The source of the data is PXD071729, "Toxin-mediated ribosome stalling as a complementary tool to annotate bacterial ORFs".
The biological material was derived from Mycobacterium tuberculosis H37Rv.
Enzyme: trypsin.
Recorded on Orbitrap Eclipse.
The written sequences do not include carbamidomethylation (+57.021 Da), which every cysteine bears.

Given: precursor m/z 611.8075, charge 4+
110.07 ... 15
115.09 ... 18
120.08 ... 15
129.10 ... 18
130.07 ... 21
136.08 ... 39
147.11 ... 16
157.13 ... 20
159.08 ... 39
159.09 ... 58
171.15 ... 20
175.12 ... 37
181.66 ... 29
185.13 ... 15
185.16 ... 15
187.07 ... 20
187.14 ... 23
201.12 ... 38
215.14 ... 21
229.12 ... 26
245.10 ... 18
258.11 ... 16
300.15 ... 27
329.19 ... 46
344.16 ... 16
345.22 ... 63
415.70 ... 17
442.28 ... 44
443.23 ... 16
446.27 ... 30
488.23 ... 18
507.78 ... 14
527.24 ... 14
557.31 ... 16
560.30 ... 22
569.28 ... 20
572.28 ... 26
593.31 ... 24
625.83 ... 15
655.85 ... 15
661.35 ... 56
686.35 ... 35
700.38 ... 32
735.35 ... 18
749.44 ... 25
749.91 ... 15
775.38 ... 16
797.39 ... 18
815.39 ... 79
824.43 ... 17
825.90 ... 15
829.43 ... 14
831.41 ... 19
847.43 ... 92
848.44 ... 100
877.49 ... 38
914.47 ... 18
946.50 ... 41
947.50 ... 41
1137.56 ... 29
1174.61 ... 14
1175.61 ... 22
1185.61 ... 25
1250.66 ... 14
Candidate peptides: {"ATDEAETVEVTINGHQW[+3.9949]LTGLR": "40%"}
Explained peaks: 159.09 [immonium W] | 877.49 [y7] | 175.12 [y1] | 700.38 [y12 2+] | 446.27 [y4] | 1185.61 [y10] | 749.44 [y6] | 593.31 [y10 2+] | 110.07 [immonium H] | 749.91 [y13 2+] | 507.78 [y8 2+]